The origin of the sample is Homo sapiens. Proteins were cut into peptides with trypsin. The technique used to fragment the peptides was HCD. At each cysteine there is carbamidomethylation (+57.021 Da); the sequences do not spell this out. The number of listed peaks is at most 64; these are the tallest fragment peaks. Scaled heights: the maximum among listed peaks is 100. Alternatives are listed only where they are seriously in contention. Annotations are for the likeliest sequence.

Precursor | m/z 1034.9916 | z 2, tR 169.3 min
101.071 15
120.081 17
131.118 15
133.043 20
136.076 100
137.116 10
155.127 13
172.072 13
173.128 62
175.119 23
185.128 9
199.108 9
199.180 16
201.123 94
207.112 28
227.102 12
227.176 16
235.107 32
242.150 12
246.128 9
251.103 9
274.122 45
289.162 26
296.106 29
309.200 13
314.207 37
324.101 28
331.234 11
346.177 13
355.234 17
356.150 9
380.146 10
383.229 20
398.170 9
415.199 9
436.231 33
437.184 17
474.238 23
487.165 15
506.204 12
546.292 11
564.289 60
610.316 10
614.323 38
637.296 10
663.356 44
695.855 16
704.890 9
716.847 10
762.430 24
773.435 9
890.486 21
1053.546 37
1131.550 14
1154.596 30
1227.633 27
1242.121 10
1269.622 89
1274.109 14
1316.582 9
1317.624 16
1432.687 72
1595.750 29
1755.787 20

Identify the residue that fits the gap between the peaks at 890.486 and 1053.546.
gap=163.060; residue=tyrosine (Y); residue mass=163.063

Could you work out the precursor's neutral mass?
With 1.00728 as the proton mass, (m/z − 1.00728) × 2 = 2067.969 Da.

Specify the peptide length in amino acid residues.
Residues: 16.

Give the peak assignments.
101.071 imm(Q), 120.081 imm(F), 133.043 imm(C(cam)), 136.076 imm(Y), 173.128 a2, 175.119 y1, 199.180 internal II-CO, 201.123 b2, 227.176 internal II, 246.128 internal IC-CO, 274.122 internal IC, 289.162 y2, 296.106 internal CY-CO, 314.207 b3, 324.101 internal CY, 380.146 internal YN(+0.98)T, 436.231 y3, 437.184 internal ICY, 474.238 b4, 487.165 internal CYY, 564.289 y4, 637.296 b5, 663.356 y5, 716.847 y11^2, 762.430 y6, 890.486 y7, 1053.546 y8, 1154.596 y9, 1269.622 y10, 1432.687 y11, 1595.750 y12, 1755.787 y13

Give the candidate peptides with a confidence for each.
SIICYYN(+0.98)TYQVVQFNR (very high)

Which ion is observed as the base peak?
m/z 136.076 is due to imm(Y), that is, the immonium ion of tyrosine.

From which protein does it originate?
Ragulator complex protein LAMTOR3 (LAMTOR3, Q9UHA4), residues 70 to 85.

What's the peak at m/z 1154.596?
m/z 1154.596: y9, the last 9 residues (TYQVVQFNR), charge 1+.